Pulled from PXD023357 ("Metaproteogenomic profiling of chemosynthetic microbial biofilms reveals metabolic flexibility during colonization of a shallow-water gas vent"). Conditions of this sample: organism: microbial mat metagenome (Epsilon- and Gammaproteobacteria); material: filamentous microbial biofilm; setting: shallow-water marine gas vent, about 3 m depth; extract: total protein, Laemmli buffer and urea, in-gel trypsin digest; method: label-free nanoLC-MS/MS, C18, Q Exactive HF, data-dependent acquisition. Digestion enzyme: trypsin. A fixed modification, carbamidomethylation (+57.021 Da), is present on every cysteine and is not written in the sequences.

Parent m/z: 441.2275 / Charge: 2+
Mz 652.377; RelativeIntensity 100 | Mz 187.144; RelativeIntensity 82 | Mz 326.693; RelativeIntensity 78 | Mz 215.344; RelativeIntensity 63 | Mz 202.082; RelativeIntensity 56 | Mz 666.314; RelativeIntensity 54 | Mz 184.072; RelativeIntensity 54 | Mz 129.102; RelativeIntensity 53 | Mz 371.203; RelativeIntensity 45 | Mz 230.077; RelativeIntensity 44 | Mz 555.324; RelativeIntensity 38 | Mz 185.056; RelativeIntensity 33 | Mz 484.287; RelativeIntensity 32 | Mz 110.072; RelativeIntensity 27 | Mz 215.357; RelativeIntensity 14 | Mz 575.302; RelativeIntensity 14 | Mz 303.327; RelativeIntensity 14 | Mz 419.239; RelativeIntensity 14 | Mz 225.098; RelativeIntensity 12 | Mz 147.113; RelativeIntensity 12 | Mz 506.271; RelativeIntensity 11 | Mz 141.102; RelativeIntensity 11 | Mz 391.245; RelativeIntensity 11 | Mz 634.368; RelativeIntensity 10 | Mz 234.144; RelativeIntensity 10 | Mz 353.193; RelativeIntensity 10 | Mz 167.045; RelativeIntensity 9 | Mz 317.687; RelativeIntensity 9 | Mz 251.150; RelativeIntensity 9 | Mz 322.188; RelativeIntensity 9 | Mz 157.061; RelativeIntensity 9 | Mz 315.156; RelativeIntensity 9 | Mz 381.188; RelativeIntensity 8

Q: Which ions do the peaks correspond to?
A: y6 at 652.377, y6^2 at 326.693, a2 at 202.082, y1-H2O at 129.102, y3 at 371.203, b2 at 230.077, y5 at 555.324, y4 at 484.287, imm(H) at 110.072, int. PALH at 419.239, int. HS at 225.098, y1 at 147.113, int. PALHS at 506.271, y6-H2O at 634.368, y2 at 234.144, y3-H2O at 353.193, y6-H2O^2 at 317.687, int. LH at 251.150, int. ALH at 322.188

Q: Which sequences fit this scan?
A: NDPALHSK
Estimated probability: 99%